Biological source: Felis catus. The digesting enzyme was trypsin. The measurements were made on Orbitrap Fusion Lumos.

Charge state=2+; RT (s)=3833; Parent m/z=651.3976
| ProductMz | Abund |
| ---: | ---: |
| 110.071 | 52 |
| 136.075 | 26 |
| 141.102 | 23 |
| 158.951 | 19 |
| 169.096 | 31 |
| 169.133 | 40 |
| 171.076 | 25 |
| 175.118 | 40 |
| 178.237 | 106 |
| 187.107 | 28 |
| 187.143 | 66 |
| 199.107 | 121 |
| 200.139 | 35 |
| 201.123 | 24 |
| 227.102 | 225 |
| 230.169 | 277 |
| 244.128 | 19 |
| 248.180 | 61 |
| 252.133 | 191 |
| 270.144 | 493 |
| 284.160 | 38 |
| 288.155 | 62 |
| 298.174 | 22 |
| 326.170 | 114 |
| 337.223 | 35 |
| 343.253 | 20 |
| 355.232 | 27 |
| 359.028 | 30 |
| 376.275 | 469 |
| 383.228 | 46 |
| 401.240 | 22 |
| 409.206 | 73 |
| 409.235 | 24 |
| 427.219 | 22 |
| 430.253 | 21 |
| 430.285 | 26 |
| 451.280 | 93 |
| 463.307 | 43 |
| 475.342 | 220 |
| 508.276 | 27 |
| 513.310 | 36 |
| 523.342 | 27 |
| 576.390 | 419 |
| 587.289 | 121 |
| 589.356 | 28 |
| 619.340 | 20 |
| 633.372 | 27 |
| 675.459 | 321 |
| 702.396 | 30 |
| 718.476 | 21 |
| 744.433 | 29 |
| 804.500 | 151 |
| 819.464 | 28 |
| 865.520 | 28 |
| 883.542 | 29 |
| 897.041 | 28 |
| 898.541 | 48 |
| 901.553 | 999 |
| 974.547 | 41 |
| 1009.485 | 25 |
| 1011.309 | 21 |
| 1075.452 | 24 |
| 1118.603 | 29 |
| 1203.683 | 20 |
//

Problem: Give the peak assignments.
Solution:
mz,ion
901.553,y6+
270.144,b3-H2O+
376.275,y1+
576.390,y3+
675.459,y4+
230.169,intact tag
227.102,PE internal
475.342,y2+
804.500,y5+
199.107,PE-CO internal
326.170,PEV internal
451.280,y6++
288.155,b3+
383.228,b4-H2O+
169.096,b2-H2O+
883.542,y6-H2O+
187.107,b2+
201.123,VT internal
401.240,b4+
427.219,PEVT internal

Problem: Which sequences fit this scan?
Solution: VSTLPEVTVK(+229.16) [0.99]

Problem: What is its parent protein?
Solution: Cathepsin D (A0ABI7W2Q0), residues 328 to 337 (other genes whose proteins hold it: 3).